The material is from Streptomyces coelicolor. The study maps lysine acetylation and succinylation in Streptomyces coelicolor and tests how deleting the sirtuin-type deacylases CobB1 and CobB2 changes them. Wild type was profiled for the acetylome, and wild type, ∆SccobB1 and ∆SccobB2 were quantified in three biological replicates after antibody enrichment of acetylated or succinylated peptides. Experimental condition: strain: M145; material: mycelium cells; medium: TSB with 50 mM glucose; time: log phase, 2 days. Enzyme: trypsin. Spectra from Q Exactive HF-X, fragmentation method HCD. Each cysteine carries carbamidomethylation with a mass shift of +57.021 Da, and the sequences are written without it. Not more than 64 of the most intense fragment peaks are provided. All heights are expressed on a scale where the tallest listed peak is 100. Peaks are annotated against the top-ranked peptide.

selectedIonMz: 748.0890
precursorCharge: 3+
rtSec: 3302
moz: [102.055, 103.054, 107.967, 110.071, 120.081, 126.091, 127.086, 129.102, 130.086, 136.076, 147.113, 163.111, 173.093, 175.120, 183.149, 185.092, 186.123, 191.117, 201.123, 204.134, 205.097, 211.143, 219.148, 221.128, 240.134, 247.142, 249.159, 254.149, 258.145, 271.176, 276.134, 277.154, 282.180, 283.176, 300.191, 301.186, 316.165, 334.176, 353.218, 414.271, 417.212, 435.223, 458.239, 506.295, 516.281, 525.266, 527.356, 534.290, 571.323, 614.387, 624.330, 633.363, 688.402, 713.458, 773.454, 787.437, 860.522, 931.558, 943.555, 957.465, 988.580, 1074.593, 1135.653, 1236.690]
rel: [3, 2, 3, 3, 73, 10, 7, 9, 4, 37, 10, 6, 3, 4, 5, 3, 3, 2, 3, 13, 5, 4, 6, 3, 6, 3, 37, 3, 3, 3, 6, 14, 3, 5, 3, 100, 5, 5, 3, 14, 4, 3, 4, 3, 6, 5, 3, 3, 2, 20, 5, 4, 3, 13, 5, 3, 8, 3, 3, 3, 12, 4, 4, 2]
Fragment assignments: y1 = 147.113, y2 = 204.134, y3 = 301.186, y4 = 414.271, y5 = 527.356, y6 = 614.387, y7 = 713.458, y8 = 860.522, y9 = 931.558, y10 = 988.580, y11 = 1135.653, y12 = 1236.690, b2 = 277.154, b3 = 334.176, b4 = 435.223, b5 = 534.290, b6 = 633.363, y1-H2O = 129.102, y1-NH3 = 130.086, y2-H2O = 186.123, y3-H2O = 283.176, b3-H2O = 316.165, b4-H2O = 417.212, b5-H2O = 516.281, b7-NH3 = 787.437, a2 = 249.159, a5 = 506.295, int LP-CO = 183.149, int TV = 201.123, int FG = 205.097, int LP = 211.143, int FV-CO = 219.148, int GTV-H2O = 240.134, int FV = 247.142, int GTV = 258.145, int VK[+43.0058] = 271.176, int FGA = 276.134, int TVV-H2O = 282.180, int TVV = 300.191, immonium F = 120.081, immonium Y = 136.076
First choice: YLGTVVK[+43.0058]TTTFGAFVSLLPGK
Chance of being right: 0.90
Close rivals: none found
Monoisotopic mass: 2241.2409 Da
Intensity explained: 84%
Cleavages seen: 17 of 20
Organism: Streptomyces coelicolor
Measured neutral mass: 2241.245 Da